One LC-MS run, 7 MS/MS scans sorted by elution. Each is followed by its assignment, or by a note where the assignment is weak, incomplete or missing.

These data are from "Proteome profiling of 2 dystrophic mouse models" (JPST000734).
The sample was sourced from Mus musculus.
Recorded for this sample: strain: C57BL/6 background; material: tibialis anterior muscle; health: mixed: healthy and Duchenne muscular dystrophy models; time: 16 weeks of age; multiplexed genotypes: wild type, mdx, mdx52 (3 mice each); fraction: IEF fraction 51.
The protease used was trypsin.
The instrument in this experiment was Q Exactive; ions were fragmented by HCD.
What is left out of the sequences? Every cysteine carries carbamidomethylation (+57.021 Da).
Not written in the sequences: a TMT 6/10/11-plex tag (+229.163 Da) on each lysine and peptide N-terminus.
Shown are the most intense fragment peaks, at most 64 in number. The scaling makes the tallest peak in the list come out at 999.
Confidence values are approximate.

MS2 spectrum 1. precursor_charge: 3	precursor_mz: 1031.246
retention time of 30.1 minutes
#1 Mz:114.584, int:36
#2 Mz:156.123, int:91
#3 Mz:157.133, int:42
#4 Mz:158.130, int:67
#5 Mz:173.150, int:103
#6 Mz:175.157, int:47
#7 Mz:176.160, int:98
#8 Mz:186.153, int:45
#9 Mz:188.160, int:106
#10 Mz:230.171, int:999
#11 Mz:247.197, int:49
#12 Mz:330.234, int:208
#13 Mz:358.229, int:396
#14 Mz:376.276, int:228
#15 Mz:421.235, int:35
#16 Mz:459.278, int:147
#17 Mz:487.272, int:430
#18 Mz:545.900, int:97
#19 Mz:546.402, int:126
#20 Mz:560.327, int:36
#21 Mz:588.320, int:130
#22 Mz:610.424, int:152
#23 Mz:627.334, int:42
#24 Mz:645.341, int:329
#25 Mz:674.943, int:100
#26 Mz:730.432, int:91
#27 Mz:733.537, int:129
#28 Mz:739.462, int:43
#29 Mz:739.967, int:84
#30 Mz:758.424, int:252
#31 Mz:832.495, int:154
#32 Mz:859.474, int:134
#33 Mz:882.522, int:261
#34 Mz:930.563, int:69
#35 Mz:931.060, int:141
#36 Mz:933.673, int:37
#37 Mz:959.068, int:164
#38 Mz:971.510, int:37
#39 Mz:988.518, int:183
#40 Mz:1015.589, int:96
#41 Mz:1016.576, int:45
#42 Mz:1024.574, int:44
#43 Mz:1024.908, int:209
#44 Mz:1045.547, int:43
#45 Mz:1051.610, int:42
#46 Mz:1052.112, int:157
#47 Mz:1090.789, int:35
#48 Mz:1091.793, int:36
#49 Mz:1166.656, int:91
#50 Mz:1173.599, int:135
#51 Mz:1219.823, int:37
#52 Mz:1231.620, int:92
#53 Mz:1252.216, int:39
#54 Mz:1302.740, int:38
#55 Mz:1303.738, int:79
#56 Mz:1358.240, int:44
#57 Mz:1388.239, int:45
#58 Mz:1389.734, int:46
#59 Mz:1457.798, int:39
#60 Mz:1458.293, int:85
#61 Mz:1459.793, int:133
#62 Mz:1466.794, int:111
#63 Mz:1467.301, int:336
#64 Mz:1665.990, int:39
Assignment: QETGITEGQGPVGEEEEKKK via the M+2 peak
Match probability: 0.99
Runners-up: none close
Matched intensity: 71% | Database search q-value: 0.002 | Stretches of unproven order: P11-V12, G13-E14
Interpreted peaks: cleaved tag = 230.171; a1 = 330.234; b1 = 358.229; y1 = 376.276; a2 = 459.278; b2 = 487.272; y3 2+ = 545.900; y3 2+ isotope = 546.402; a3 = 560.327; b3 = 588.320; y4 2+ = 610.424; b4-H2O = 627.334; b4 = 645.341; y5 2+ = 674.943; a5 = 730.432; y2 = 733.537; y6 2+ = 739.462; y6 2+ isotope = 739.967; b5 = 758.424; y8 2+ = 832.495; b6 = 859.474; y10 2+ = 930.563; y10 2+ isotope = 931.060; y11 2+ = 959.068; b7 = 988.518; prec-H2O 3+ = 1024.574; prec-NH3 3+ = 1024.908; b8 = 1045.547; y13 2+ = 1051.610; y13 2+ isotope = 1052.112; y3 = 1090.789; y3 isotope = 1091.793; y15 2+ = 1166.656; b9 = 1173.599; y19-NH3 2+ = 1358.240

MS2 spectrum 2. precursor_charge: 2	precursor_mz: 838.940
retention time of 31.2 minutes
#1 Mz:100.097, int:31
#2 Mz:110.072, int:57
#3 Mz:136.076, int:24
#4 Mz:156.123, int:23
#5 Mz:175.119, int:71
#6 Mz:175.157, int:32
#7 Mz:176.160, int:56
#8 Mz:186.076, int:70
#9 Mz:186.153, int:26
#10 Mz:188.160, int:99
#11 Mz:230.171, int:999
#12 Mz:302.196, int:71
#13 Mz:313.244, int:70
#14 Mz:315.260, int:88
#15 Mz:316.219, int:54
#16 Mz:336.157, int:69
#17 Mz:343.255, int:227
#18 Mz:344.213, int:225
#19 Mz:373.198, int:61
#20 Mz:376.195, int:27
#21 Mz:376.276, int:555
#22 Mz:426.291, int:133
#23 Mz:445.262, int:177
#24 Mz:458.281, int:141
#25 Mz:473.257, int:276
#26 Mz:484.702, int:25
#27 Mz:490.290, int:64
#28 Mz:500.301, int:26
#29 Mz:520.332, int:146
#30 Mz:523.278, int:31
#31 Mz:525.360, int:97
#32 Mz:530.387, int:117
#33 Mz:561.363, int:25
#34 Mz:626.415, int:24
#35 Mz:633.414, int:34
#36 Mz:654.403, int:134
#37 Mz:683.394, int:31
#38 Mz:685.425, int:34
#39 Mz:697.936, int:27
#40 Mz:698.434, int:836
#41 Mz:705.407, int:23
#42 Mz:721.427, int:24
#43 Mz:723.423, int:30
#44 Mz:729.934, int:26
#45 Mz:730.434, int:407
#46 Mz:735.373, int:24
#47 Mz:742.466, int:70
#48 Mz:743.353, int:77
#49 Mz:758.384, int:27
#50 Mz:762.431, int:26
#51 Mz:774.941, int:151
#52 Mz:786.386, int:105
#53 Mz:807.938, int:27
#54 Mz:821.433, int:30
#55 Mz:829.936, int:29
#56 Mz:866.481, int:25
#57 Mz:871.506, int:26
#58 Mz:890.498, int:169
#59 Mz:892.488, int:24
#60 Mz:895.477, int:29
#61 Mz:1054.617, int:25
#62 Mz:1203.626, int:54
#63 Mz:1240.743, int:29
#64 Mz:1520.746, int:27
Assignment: NEPSEPCIGSK via the M+1 peak
Match probability: 0.99
Runners-up: none close
Matched intensity: 42% | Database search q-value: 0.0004 | Stretches of unproven order: P3-E5, P6-C7, G9-S10
Interpreted peaks: cleaved tag = 230.171; a1 = 316.219; b1 = 344.213; y1 = 376.276; a2 = 445.262; b2 = 473.257; y3 = 520.332; y4 = 633.414; b5 = 786.386; prec-NH3 2+ = 829.936; y6 = 890.498; y9 = 1203.626

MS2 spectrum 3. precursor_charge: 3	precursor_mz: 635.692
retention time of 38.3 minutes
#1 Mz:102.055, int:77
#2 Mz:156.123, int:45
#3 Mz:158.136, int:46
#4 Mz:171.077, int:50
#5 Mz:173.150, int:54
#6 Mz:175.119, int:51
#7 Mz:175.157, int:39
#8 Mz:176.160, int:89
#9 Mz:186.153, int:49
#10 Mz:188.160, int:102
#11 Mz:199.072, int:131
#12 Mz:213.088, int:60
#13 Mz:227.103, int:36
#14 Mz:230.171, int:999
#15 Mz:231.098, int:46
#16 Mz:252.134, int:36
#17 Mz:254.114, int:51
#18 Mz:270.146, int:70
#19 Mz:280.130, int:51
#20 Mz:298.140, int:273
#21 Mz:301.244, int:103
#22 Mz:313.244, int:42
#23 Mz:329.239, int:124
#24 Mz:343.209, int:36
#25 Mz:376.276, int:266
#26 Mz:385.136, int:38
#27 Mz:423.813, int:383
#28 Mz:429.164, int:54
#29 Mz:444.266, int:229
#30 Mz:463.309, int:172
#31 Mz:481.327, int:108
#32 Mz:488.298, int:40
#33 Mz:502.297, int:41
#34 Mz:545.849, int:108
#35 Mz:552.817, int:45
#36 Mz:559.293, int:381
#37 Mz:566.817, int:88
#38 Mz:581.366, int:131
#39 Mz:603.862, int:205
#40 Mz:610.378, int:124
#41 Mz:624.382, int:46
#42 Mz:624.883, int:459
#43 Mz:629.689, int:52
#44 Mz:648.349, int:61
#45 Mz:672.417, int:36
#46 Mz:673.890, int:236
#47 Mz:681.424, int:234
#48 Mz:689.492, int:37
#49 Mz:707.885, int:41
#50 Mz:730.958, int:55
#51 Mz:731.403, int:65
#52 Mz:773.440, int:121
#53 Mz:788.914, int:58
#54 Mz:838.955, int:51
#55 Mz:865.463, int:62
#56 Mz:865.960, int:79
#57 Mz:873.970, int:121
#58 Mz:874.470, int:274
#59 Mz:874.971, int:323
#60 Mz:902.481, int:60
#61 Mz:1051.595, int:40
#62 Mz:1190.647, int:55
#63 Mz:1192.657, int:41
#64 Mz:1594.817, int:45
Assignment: VDDSKEYFSK
Match probability: 0.99
Runners-up: none close
Matched intensity: 42% | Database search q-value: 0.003 | Stretches of unproven order: S4-K5
Interpreted peaks: Imm-E = 102.055; cleaved tag = 230.171; a1 = 301.244; b1 = 329.239; y1 = 376.276; b2 = 444.266; y2 = 463.309; b5 2+ = 502.297; b3 = 559.293; b6 2+ = 566.817; y3 = 610.378; prec-H2O 3+ = 629.689; b7 2+ = 648.349; y7 2+ = 673.890; y8 2+ = 731.403; y4 = 773.440; y9 2+ = 788.914; y5 = 902.481

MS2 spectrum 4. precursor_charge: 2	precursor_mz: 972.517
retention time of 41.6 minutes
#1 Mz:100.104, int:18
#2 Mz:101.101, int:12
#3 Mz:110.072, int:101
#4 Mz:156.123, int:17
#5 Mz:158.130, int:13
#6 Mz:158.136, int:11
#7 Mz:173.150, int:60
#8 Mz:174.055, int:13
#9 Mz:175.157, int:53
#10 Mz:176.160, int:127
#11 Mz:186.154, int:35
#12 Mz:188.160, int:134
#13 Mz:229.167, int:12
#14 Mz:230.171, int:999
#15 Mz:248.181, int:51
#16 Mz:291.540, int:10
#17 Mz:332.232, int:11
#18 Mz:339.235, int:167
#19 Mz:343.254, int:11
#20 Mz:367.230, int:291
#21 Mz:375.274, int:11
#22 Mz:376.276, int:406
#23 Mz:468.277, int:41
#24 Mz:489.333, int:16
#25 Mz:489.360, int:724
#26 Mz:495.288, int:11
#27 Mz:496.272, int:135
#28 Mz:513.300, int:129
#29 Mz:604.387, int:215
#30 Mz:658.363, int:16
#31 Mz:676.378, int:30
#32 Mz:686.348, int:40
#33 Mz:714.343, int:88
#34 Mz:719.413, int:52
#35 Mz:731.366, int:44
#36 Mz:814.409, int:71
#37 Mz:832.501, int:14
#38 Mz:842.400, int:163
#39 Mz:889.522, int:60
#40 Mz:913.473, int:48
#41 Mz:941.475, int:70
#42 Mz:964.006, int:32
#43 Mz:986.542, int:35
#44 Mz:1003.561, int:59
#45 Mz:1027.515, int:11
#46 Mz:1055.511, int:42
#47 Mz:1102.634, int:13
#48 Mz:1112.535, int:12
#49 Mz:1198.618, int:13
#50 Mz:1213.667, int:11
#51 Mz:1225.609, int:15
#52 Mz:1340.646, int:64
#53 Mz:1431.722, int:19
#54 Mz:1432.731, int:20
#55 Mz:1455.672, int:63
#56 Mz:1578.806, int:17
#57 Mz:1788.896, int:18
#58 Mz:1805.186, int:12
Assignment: HEW[Dioxidation]QVNGLDDIK
Match probability: 0.90
Runners-up: none close
Matched intensity: 82% | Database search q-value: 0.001 | Stretches of unproven order: none
Interpreted peaks: Imm-H = 110.072; cleaved tag = 230.171; a1 = 339.235; b1 = 367.230; y1 = 376.276; a2 = 468.277; y2 = 489.360; b2 = 496.272; y3 = 604.387; a3 = 686.348; b3 = 714.343; y4 = 719.413; a4 = 814.409; y5 = 832.501; b4 = 842.400; y6 = 889.522; a5 = 913.473; b5 = 941.475; prec-NH3 2+ = 964.006; y7-NH3 = 986.542; y7 = 1003.561; a6 = 1027.515; b6 = 1055.511; y8 = 1102.634; b7 = 1112.535; y9-NH3 = 1213.667; b8 = 1225.609; b9 = 1340.646; y10-NH3 = 1431.722; y10-NH3 isotope = 1432.731; b10 = 1455.672

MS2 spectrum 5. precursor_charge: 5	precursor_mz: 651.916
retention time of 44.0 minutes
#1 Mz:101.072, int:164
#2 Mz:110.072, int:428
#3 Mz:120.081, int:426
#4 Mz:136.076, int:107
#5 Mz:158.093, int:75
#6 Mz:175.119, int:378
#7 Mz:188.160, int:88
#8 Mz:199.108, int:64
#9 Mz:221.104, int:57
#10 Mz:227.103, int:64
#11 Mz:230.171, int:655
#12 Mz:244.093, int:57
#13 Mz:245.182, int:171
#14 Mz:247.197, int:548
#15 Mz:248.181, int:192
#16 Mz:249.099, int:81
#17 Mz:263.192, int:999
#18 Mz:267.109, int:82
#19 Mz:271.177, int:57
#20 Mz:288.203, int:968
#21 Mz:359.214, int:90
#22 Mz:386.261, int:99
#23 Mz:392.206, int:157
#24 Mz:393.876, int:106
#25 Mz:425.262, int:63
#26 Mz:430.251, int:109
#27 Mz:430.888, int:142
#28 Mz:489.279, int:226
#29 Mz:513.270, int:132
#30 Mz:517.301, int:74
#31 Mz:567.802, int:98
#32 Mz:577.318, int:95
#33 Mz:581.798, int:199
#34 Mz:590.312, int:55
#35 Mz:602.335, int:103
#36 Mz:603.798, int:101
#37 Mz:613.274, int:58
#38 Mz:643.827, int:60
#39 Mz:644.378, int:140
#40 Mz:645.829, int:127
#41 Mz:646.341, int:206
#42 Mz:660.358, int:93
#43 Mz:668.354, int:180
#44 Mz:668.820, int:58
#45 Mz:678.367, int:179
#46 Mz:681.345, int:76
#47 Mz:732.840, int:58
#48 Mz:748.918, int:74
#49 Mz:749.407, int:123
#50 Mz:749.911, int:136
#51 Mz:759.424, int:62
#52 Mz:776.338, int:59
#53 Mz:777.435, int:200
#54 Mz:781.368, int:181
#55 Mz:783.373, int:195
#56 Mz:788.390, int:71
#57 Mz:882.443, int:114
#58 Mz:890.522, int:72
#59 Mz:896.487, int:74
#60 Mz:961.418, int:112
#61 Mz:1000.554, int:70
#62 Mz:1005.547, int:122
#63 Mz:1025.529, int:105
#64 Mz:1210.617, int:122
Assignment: GVMEHLEHQAQGFPEEFRDSPDVTNR via the M+1 peak
Match probability: 0.98
Runners-up: none close
Matched intensity: 39% | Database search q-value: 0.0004 | Stretches of unproven order: G1-V2, Q11-F13, F17-D19, S20-D22, V23-N25
Interpreted peaks: Imm-Q = 101.072; Imm-H = 110.072; Imm-F = 120.081; y1-NH3 = 158.093; y1 = 175.119; cleaved tag = 230.171; b2 = 386.261; b5 2+ = 392.206; b9 3+ = 430.888; y4 = 489.279; b7 2+ = 513.270; b3 = 517.301; b8 2+ = 581.798; y10 2+ = 603.798; b9 2+ = 645.829; b4 = 646.341; b10 2+ = 681.345; y12 2+ = 732.840; y13 2+ = 781.368; y7 = 788.390; b6 = 896.487; b7 = 1025.529

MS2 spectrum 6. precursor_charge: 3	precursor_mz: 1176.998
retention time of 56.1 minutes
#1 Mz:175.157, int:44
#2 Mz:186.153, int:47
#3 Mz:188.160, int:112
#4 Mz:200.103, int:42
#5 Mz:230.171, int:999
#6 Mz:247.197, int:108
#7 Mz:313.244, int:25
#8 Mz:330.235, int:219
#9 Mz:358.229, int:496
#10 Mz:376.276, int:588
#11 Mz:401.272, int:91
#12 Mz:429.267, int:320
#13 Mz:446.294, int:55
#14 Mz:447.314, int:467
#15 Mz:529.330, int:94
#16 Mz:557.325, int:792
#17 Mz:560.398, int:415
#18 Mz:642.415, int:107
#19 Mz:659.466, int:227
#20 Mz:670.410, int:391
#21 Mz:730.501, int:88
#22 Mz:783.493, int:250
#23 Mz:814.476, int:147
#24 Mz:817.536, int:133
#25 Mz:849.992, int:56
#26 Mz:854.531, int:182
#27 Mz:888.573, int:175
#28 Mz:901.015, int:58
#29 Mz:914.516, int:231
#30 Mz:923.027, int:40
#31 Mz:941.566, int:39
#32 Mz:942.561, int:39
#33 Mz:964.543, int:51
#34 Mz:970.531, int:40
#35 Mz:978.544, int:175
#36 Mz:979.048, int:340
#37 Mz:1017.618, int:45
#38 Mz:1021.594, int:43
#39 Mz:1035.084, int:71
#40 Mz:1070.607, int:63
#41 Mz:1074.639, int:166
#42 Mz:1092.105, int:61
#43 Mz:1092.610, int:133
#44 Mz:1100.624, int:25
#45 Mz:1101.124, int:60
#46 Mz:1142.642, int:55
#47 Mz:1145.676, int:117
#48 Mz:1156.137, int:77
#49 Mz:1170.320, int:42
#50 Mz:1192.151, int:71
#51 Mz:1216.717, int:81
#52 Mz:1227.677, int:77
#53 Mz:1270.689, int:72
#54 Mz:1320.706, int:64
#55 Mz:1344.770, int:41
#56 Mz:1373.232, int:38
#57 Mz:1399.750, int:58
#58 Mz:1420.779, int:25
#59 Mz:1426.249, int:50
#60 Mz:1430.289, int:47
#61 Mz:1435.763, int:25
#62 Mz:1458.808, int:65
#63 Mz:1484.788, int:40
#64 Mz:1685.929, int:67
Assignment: QAQILASEAEKAEQINQAAGEASAVLAK via the M+2 peak
Match probability: 0.85
Runners-up: QAQILASEAEKAEQIN[Deamidated]QAAGEASAVLAK via the M+1 peak (confidence 0.10)
Matched intensity: 87% | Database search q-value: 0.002 | Stretches of unproven order: A9-E10
Interpreted peaks (top candidate): int AQ = 200.103; cleaved tag = 230.171; y4 2+ = 330.235; b1 = 358.229; y1 = 376.276; a2 = 401.272; b2 = 429.267; y2 = 447.314; a3 = 529.330; b3 = 557.325; y3 = 560.398; a4 = 642.415; y4 = 659.466; b4 = 670.410; y5 = 730.501; b5 = 783.493; b11 2+ = 814.476; y6 = 817.536; b12 2+ = 849.992; b6 = 854.531; y7 = 888.573; b13 2+ = 914.516; b7 = 941.566; b7 isotope = 942.561; b14 2+ = 978.544; b14 2+ isotope = 979.048; y8 = 1017.618; b15 2+ = 1035.084; b8 = 1070.607; y9 = 1074.639; b16 2+ = 1092.105; b16 2+ isotope = 1092.610; y10 = 1145.676; b17 2+ = 1156.137; prec-H2O 3+ = 1170.320; y11 = 1216.717; b10 = 1270.689; y12 = 1344.770; y24-NH3 2+ = 1420.779; b24-NH3 2+ = 1426.249; y13 = 1458.808

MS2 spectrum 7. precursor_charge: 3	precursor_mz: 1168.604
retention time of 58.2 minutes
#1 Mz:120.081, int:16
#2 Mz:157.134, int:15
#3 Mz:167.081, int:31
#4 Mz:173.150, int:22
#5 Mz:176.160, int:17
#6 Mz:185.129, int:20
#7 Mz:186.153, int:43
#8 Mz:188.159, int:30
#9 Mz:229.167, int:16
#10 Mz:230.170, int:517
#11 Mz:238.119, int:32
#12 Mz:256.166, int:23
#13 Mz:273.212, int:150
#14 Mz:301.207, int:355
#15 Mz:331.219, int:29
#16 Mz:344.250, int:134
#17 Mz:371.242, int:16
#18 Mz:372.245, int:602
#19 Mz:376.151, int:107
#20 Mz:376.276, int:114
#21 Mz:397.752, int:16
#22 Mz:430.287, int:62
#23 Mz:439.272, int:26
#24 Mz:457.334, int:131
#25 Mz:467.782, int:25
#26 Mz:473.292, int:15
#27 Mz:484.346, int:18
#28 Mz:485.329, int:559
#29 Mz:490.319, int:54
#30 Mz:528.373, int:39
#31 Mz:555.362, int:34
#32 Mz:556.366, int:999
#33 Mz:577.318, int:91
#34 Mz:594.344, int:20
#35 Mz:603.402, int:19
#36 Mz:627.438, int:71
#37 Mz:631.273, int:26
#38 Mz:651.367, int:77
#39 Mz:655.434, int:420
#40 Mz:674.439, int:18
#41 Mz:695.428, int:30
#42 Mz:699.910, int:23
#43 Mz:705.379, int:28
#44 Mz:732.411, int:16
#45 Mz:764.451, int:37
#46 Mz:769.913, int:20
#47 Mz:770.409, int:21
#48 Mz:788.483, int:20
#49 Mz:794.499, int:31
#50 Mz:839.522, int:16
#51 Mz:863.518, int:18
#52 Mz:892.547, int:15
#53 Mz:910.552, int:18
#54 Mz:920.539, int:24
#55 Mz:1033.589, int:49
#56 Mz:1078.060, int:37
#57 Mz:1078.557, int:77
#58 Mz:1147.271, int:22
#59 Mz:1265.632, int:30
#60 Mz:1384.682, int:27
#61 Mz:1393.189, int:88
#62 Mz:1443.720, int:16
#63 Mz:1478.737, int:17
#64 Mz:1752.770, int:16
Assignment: AAIAVPSAPYDITCLESFRDSM[Oxidation]VLGW[Dioxidation]K
Match probability: 0.35
Runners-up: none close
Interpreted peaks: Imm-F = 120.081; int AI-CO = 157.134; int AI = 185.129; cleaved tag = 230.170; int AIA = 256.166; a1 = 273.212; b1 = 301.207; a2 = 344.250; b2 = 372.245; int PYD = 376.151; y1 = 376.276; a3 = 457.334; b3 = 485.329; a4 = 528.373; b4 = 556.366; y2-NH3 = 577.318; y2 = 594.344; a5 = 627.438; int PSAPYD = 631.273; y3 = 651.367; b5 = 655.434; y4 = 764.451; b7 = 839.522; y5 = 863.518; b8-H2O = 892.547; b8 = 910.552; y7-CH4SO = 1033.589; prec-CH4SO 3+ = 1147.271